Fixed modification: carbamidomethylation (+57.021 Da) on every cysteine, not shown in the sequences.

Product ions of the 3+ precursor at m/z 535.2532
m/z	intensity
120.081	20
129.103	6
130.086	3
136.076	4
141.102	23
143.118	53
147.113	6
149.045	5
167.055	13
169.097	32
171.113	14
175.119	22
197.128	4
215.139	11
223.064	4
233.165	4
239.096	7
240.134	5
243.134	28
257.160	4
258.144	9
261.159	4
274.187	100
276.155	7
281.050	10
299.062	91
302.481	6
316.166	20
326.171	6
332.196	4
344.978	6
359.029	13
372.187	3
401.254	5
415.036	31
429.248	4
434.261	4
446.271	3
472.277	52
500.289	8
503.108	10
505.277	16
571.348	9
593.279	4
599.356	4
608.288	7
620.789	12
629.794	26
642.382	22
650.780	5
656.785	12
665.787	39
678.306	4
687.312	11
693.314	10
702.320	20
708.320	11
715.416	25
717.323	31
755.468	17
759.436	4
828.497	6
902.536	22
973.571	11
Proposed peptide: AVSMPSFSILGSDVR and a calcium ion in place of two protons (+37.947 Da), position not fixed by the fragments (confidence 0.40)
Measured neutral mass: 1602.738 Da
What each peak is: y2 at 274.19, a2 at 143.12, y13++ at 717.32, y1 at 175.12, imm(F) at 120.08, b2 at 171.11, y13-H2O++ at 708.32, b3 at 258.14, y11++ at 608.29, b3-H2O at 240.13, y2-NH3 at 257.16

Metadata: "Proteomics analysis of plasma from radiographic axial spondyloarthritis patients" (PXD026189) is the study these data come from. Organism(s): Homo sapiens. Sample details: material: depleted plasma; treatment: adalimumab; clinical group: axial spondyloarthritis, responder. Digestion enzyme: trypsin. Measurements were performed with Q Exactive HF as the instrument.